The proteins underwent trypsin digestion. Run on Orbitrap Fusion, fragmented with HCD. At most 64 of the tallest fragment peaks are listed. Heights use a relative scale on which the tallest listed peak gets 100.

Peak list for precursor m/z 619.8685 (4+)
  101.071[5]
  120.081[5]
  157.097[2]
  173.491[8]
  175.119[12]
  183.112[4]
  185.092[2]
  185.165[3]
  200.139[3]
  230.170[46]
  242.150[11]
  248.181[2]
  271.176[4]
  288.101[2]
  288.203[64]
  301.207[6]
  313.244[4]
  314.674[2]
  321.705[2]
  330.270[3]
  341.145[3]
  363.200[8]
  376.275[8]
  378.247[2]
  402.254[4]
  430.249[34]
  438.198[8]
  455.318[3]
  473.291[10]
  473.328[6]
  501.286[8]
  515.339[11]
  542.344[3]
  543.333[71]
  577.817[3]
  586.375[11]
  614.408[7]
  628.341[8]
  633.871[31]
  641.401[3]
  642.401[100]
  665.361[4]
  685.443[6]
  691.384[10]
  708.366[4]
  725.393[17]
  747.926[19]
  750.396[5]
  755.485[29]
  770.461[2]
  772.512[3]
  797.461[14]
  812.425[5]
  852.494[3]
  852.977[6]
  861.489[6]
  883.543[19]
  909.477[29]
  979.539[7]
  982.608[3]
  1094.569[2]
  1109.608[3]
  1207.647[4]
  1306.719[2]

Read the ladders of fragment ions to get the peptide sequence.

The precursor at m/z 619.8685, charge 4+, has a neutral mass of 2475.445 Da.

Beginning at water plus a proton (19.018), read the y ions from the C-terminus:
y1 175.119: +156.101 = R
y2 288.203: +113.084 = L/I
y(n) 628.341: +340.138 = an open gap
y(n) 725.393: +97.052 = P
y(n) 812.425: +87.032 = S
y(n) 909.477: +97.052 = P
MH+ minus the last y ion: 1566.98 = an open gap

Take a proton (1.007) as the start and read the b series from the N-terminus:
b1 301.207: +300.200 = A with the terminal +229.16
b2 430.249: +129.042 = E
b3 543.333: +113.084 = L/I
b4 642.401: +99.068 = V
b5 755.485: +113.084 = L/I
b6 883.543: +128.058 = Q
b7 982.608: +99.065 = V

b 982.608 plus y 909.477 differs from the neutral mass plus two protons by 585.37 = an open gap

Partial sequence: (tmt)-AELVLQV<585.37>PSP<340.138>LR. Mass does not tell L from I, so L stands for either.

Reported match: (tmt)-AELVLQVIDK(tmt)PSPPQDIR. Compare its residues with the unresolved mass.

IDK(tmt) accounts for the 585.37 gap (calc. 585.369).
PQD accounts for the 340.138 gap (calc. 340.138).
Whole peptide: calculated 2475.447 Da, measured 2475.445.

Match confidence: firm
Assigned peaks: 101.071 = Imm-Q; 157.097 = internal PS-28; 175.119 = y1; 185.092 = internal PS; 230.170 = intact tag; 242.150 = internal LQ; 271.176 = y2-17; 288.203 = y2; 301.207 = b1; 314.674 = y5^2+; 341.145 = internal PQD; 363.200 = y6^2+; 402.254 = a2; 430.249 = b2; 438.198 = internal PPQD; 455.318 = internal K(tmt)P; 473.291 = internal DK(tmt); 515.339 = a3; 543.333 = b3; 586.375 = internal IDK(tmt); 614.408 = a4; 628.341 = y5; 633.871 = y9^2+; 642.401 = b4; 685.443 = internal VIDK(tmt); 691.384 = y10^2+; 708.366 = y6-17; 725.393 = y6; 747.926 = y11^2+; 755.485 = b5; 797.461 = y12^2+; 812.425 = y7; 852.977 = y13-17^2+; 861.489 = y13^2+; 883.543 = b6; 909.477 = y8; 982.608 = b7